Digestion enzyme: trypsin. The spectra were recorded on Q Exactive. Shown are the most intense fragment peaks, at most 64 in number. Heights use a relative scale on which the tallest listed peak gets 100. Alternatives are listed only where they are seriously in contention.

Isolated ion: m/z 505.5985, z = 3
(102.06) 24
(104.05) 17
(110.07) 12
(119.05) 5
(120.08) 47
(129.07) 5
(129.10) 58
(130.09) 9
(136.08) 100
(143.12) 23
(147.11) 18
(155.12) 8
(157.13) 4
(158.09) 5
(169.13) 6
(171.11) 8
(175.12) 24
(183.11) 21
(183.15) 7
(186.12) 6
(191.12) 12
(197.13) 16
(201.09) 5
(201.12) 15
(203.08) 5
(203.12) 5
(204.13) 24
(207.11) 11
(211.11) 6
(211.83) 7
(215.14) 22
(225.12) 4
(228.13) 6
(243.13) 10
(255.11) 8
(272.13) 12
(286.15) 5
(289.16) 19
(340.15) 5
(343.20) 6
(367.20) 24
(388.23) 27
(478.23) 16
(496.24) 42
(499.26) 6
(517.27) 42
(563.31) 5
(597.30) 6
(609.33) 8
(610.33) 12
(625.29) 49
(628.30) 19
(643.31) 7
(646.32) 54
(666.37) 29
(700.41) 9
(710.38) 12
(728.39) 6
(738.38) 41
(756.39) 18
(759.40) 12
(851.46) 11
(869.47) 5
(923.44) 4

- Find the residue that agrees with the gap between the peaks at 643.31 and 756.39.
  The observed gap, 113.08, agrees with the residue mass of leucine or isoleucine (L/I), 113.08.

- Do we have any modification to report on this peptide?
  No.

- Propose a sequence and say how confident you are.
  EIDRELLEEVNR, 0.99

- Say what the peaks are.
  y5 (646.32), b5-H2O (625.29), y4 (517.27), b6-H2O (738.38), y3 (388.23), a1 (102.06), y1 (175.12), a2 (215.14), y2 (289.16), y5-H2O (628.30), b6 (756.39), y6 (759.40), y2-NH3 (272.13), b7-H2O (851.46), b2 (243.13), b5 (643.31), y4-H2O (499.26), a6 (728.39), b7 (869.47), int(RE) (286.15), b3-H2O (340.15), y1-NH3 (158.09), b2-H2O (225.12)

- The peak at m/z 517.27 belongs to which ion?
  Ion y4 is the peak at m/z 517.27: the last 4 residues (EVNR), charge 1+.

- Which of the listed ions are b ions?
  b2, b5, b6 and b7.